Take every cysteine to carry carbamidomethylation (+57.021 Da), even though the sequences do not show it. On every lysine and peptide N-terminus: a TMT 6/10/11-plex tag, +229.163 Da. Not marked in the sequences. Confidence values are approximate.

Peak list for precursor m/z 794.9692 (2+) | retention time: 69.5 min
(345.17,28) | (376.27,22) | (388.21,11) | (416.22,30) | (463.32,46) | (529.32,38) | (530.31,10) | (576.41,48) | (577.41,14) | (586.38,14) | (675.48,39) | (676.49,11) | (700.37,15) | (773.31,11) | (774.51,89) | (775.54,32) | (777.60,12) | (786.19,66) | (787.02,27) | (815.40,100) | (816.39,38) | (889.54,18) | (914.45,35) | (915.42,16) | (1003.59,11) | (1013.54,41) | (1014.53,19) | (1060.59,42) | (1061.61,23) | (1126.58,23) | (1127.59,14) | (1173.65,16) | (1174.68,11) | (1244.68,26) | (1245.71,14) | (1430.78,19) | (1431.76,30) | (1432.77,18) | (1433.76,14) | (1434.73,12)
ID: DALGNDVVLSK
Confidence: confident
Modifications: only the fixed ones
Mass error: +0.1 ppm
Matched intensity: 87%
Bonds covered: 10 of 10
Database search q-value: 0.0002
Source protein: Cytochrome b6-f complex iron-sulfur subunit (petC, Q31NV7)
Protein positions: 58-68
Species: Synechococcus elongatus
Stretches of unproven order: none
Annotated peaks: 345.17 = b1, 376.27 = y1, 388.21 = a2, 416.22 = b2, 463.32 = y2, 529.32 = b3, 530.31 = b3 isotope, 576.41 = y3, 577.41 = y3 isotope, 586.38 = b4, 675.48 = y4, 676.49 = y4 isotope, 700.37 = b5, 774.51 = y5, 775.54 = y5 isotope, 786.19 = precursor-H2O++, 815.40 = b6, 816.39 = b6 isotope, 889.54 = y6, 914.45 = b7, 915.42 = b7 isotope, 1003.59 = y7, 1013.54 = b8, 1014.53 = b8 isotope, 1060.59 = y8, 1061.61 = y8 isotope, 1126.58 = b9, 1127.59 = b9 isotope, 1173.65 = y9, 1174.68 = y9 isotope, 1244.68 = y10, 1245.71 = y10 isotope

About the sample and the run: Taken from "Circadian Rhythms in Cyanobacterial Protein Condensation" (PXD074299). In terms of species, the sample is from Synechococcus elongatus PCC 7942 = FACHB-805. Sample details: strain: PCC 7942; time: dawn; extract: soluble supernatant fraction. Digestion: trypsin. Spectra were acquired by CID fragmentation; the instrument was Orbitrap Fusion Lumos. Fragment m/z values are accurate only to about 0.5.